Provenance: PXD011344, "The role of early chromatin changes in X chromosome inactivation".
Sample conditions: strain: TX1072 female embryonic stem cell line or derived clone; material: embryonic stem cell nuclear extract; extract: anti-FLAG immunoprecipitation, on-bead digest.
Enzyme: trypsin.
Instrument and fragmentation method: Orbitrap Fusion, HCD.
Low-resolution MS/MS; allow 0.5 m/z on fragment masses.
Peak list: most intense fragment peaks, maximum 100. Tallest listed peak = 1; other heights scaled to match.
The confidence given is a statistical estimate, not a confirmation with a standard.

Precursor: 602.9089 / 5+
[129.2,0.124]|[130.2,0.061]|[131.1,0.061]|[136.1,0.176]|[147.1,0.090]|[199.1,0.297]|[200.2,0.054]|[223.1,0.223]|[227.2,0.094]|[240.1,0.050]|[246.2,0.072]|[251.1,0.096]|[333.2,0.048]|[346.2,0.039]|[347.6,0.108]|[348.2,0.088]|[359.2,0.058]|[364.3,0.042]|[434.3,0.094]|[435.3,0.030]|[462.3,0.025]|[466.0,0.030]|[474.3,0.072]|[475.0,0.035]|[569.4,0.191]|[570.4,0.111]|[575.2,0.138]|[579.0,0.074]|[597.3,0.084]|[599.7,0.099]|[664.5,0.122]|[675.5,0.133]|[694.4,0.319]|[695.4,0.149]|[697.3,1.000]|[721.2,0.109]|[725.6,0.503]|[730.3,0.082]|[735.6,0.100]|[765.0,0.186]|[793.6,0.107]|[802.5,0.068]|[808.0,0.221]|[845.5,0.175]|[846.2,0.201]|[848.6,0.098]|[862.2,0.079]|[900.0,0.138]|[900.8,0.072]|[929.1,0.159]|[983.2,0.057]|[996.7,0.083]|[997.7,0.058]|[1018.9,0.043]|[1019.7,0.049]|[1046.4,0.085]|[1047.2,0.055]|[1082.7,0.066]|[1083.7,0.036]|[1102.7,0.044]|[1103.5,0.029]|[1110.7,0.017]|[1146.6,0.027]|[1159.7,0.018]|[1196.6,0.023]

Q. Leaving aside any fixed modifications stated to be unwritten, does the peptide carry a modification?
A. No modification to report.

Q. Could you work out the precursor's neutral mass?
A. The expression (m/z − 1.00728) × 5 evaluates to 3009.508 Da.

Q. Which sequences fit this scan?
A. LLSYLEKQALEHKDRDDYVPYTGEK
ID confidence: 0.99

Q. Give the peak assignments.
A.
694.4 → y6
199.1 → a2
808.0 → y20+++
765.0 → y19+++
136.1 → immonium Y
845.5 → y21+++
929.1 → y23+++
695.4 → y6 13C
900.0 → y22+++
575.2 → y14+++
129.2 → y1-H2O
347.6 → y6++
793.6 → y13++ or y7
599.7 → precursor-H2O^5
227.2 → b2
434.3 → y4
147.1 → y1
1046.4 → b9
597.3 → y5
862.2 → y14++
1082.7 → y18++
983.2 → y16++
1047.2 → b9 13C
333.2 → y3
435.3 → y4 13C
1146.6 → y19++
1159.7 → b10

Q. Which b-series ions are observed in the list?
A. b2, b9 and b10.

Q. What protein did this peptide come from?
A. Tropomodulin-3 (Tmod3, Q9JHJ0), residues 69 to 93.

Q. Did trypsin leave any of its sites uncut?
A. 3 in total, after K7, K13 and R15.